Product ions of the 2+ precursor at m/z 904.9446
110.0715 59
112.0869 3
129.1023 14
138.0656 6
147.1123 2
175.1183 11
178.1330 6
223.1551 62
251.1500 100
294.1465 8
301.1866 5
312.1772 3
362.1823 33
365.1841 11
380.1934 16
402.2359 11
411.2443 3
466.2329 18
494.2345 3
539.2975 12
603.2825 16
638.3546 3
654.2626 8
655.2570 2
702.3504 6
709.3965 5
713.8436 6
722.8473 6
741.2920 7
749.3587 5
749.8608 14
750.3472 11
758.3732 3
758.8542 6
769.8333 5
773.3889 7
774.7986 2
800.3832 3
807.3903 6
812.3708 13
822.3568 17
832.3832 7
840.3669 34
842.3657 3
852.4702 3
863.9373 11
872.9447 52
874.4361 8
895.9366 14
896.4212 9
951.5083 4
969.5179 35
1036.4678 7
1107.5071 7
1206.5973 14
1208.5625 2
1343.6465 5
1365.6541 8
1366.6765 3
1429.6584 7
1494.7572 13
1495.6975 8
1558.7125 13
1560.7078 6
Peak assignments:
110.0715  imm(H)
129.1023  y1-18
147.1123  y1
223.1551  a2
251.1500  b2
294.1465  y2
301.1866  y3-64
362.1823  b3-18
365.1841  y3
380.1934  b3
402.2359  y4-64
466.2329  y4
494.2345  b5
603.2825  y5
638.3546  y6-64
654.2626  b6
702.3504  y6
709.3965  y7-64
713.8436  b14-18(2+)
722.8473  b14(2+)
741.2920  b7
749.3587  b15-18(2+)
758.3732  b15(2+)
773.3889  y7
812.3708  a8
822.3568  b8-18
840.3669  b8
872.9447  precursor-64(2+)
895.9366  precursor-18(2+)
896.4212  precursor-17(2+)
951.5083  y9-18
969.5179  y9
1036.4678  b10
1107.5071  b11
1206.5973  b12
1343.6465  b13
1558.7125  y15
Rank 1: HLEGGC(+57.02)SVPVAVHTAM(+15.99)K
How sure: 99%
Elemental formula: C76H125N23O24S2
Theoretical neutral mass: 1807.8709 Da
Mass error: +2.1 ppm
Matched intensity: 79%
Cleavages seen: 13 of 16
Observed mass: 1807.875 Da

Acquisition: Species: Homo sapiens. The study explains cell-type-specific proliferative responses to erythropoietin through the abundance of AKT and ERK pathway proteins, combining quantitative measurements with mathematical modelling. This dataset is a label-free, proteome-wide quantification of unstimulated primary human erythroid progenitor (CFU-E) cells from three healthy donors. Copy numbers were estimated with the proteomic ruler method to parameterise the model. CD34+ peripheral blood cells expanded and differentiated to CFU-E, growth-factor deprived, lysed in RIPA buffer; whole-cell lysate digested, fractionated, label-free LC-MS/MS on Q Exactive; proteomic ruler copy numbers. Experimental condition: strain: primary erythroid progenitor (CFU-E) cells; material: whole cell lysate; clinical group: healthy donor; treatment: unstimulated, growth factor deprived; method: label-free LC-MS/MS, Q Exactive. Peptides were generated by digestion with trypsin. Fragment ions were generated by HCD.